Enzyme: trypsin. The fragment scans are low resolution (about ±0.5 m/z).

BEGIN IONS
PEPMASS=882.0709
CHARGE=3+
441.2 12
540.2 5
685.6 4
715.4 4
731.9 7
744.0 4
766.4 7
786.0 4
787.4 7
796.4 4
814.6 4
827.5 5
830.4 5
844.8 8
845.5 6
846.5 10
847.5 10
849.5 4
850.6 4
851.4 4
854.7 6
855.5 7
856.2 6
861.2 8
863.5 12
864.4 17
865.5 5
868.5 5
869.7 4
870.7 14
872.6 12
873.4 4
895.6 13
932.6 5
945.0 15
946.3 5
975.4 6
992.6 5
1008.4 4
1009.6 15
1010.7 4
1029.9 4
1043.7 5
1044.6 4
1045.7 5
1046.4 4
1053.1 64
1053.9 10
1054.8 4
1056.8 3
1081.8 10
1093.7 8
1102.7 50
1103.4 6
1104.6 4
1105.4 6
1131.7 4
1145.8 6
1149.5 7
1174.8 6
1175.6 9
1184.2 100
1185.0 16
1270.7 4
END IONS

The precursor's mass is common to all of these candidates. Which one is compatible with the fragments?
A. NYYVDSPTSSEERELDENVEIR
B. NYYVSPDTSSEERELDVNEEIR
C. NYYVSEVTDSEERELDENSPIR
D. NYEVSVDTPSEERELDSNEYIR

C fits best.

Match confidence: secure, 99%
Annotation:
1184.2 y20(2+)
1053.1 y18(2+)
1102.7 y19(2+)
945.0 y16(2+)
1009.6 y17(2+)
895.6 y15(2+)
441.2 b3
855.5 b7
830.4 y7
540.2 b4
715.4 y6
851.4 b14(2+)
744.0 y12(2+)
1029.9 b17(2+)